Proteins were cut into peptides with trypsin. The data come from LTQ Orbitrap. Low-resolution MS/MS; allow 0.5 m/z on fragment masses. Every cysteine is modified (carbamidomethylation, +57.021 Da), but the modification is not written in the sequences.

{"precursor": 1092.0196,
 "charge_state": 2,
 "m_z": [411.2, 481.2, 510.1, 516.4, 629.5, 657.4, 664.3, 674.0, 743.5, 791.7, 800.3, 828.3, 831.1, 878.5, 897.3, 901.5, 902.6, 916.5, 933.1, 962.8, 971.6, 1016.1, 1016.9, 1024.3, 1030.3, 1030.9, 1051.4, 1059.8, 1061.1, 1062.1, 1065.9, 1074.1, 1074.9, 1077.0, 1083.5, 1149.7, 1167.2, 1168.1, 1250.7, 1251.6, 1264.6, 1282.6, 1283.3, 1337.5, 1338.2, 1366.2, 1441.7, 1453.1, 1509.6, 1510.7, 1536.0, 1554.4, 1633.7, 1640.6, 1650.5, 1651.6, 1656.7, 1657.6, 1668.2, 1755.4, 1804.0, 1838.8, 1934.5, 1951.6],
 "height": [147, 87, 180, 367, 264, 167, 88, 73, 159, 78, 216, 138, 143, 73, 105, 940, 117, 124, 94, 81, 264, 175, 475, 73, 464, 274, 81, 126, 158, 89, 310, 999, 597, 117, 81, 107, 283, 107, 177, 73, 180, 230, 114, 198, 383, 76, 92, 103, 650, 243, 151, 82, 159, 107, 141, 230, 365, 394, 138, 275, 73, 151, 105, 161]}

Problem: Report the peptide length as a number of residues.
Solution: 20 residues.

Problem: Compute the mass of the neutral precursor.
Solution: From (m/z − 1.00728) × 2 we get 2182.025 Da.

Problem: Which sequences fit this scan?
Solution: QLWVFGDSYADTGNLGNLGR
Match confidence: very strong

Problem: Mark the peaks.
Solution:
- y5, 516.4
- y6, 629.5
- y7, 743.5
- y8, 800.3
- y9, 901.5
- y12, 1250.7
- y13, 1337.5
- y15, 1509.6
- y16, 1656.7
- y17++, 878.5
- y18++, 971.6
- b5, 674.0
- b10, 1167.2
- b11, 1282.6
- b14, 1554.4
- b17, 1838.8
- b3-NH3, 411.2
- b4-NH3, 510.1
- b5-NH3, 657.4
- b7-H2O, 828.3
- b8-NH3, 916.5
- b11-H2O, 1264.6
- y9 isotope, 902.6
- b10 isotope, 1168.1
- y12 isotope, 1251.6
- y15 isotope, 1510.7
- y16 isotope, 1657.6

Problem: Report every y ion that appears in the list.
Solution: y5, y6, y7, y8, y9, y12, y13, y15, y16, y17 and y18.

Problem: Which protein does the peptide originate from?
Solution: Os09g0567800 protein (Os09g0567800, Q0IZI6), residues 73 to 92; number of other genes with the same peptide: 2.